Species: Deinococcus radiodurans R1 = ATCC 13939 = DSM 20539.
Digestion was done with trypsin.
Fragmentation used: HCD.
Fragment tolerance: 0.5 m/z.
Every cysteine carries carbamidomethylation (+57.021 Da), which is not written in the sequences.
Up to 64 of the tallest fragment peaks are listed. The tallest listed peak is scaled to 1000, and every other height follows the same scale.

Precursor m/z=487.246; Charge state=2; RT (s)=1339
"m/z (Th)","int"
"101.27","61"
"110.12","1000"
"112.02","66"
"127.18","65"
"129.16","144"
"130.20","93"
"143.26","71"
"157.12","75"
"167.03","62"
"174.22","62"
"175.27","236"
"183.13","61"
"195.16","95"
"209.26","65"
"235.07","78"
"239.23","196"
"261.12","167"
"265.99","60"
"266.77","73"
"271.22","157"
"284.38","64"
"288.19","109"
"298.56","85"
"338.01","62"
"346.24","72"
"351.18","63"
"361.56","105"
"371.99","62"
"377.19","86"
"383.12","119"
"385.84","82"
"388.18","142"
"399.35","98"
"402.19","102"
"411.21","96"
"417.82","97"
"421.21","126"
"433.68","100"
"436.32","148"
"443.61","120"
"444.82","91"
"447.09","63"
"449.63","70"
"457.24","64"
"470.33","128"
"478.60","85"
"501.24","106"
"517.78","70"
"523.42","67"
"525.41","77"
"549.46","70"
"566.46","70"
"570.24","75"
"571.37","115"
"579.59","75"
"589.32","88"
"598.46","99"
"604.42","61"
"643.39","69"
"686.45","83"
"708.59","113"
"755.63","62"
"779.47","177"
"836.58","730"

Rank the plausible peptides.
HGAEYQLR
P(correct): 0.99

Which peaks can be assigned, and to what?
y1 = 175.27 | b2 = 195.16 | y2 = 288.19 | b4-H2O = 377.19 | y3-NH3 = 399.35 | precursor-H2O²⁺ = 478.60 | y4 = 579.59 | b6 = 686.45 | y5 = 708.59 | y6 = 779.47 | y7 = 836.58

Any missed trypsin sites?
There are none.

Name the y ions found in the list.
y1, y2, y4, y5, y6 and y7.

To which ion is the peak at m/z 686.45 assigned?
The signal at m/z 686.45 corresponds to b6, namely the first 6 residues (HGAEYQ), charge 1+.

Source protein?
Catalase (DR_A0146, Q9RZ07), residues 251 to 258.